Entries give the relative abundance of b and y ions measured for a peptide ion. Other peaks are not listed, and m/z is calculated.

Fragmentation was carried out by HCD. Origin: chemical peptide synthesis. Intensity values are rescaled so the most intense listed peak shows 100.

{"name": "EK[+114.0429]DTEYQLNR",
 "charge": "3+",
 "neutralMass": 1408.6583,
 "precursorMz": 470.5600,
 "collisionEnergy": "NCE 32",
 "mass": [175.119,201.627,289.162,347.188,372.188,402.246,487.215,530.305,588.262,693.368,717.305,822.410,880.368],
 "int": [16,2,29,3,6,100,6,70,5,31,14,2,3],
 "ion": ["y1","y3++","y2","y5++","b2","y3","b3","y4","b4","y5","b5","y6","b6"]}

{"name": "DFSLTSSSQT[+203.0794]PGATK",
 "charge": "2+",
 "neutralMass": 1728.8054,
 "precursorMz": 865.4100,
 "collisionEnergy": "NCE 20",
 "mass": [147.113,248.160,263.103,319.198,350.135,376.219,463.219,473.272,564.266,634.304,651.298,690.846,734.362,738.330,777.399,825.362,905.457,953.421,992.490,1079.521,1166.554,1257.548,1267.601,1467.717],
 "int": [7,22,8,2,19,2,18,100,34,2,10,8,4,7,16,6,12,15,24,24,38,6,35,1],
 "ion": ["y1","y2","b2","y3","b3","y4","b4","y5","b5","y11++","b6","y12++","y13++","b7","y6","b8","y7","b9","y8","y9","y10","b10","y11","y13"]}

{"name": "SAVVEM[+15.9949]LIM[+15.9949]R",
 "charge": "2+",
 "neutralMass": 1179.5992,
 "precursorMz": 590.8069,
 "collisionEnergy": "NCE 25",
 "mass": [159.076,175.119,258.145,322.154,348.183,357.213,412.704,435.238,462.238,486.256,511.772,547.291,548.323,633.291,695.358,746.375,824.400,859.459,923.469,1006.495,1022.537],
 "int": [28,14,86,23,1,21,9,20,35,5,50,3,16,5,31,7,100,21,87,3,14],
 "ion": ["b2","y1","b3","y2","y5++","b4","y6++","y3","y7++","b5","y8++","y9++","y4","b6","y5","b7","y6","b8","y7","b9","y8"]}

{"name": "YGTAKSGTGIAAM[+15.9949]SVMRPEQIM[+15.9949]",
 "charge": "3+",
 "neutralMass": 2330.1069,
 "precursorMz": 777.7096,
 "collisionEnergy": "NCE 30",
 "mass": [166.053,221.092,279.137,322.140,393.177,407.196,460.720,468.743,504.261,521.272,539.780,608.304,613.298,633.291,656.814,665.325,706.348,766.373,789.392,823.394,849.919,862.412,920.433,936.479,962.966,1007.516,1019.501,1026.996,1078.553,1084.529,1106.533,1253.569,1324.606],
 "int": [100,9,51,11,12,5,4,11,24,12,14,9,8,22,4,9,4,4,28,21,26,11,58,29,7,26,21,35,19,13,28,9,4],
 "ion": ["y1","b2","y2","b3","b4","y3","y7++","b10++","b11++","b5","b12++","b6","b13++","y5","b14++","b7","b15++","b8","y6","b9","b17++","y16++","y7","b10","b19++","b11","y8","b20++","b12","y21++","y9","y10","y11"]}

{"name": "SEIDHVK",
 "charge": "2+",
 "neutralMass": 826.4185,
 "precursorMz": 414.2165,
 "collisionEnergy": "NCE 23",
 "mass": [147.113,217.082,246.181,306.179,330.166,370.701,383.240,498.267,582.252,611.351,681.320,740.394],
 "int": [14,53,6,7,2,5,7,28,6,100,5,7],
 "ion": ["y1","b2","y2","y5++","b3","y6++","y3","y4","b5","y5","b6","y6"]}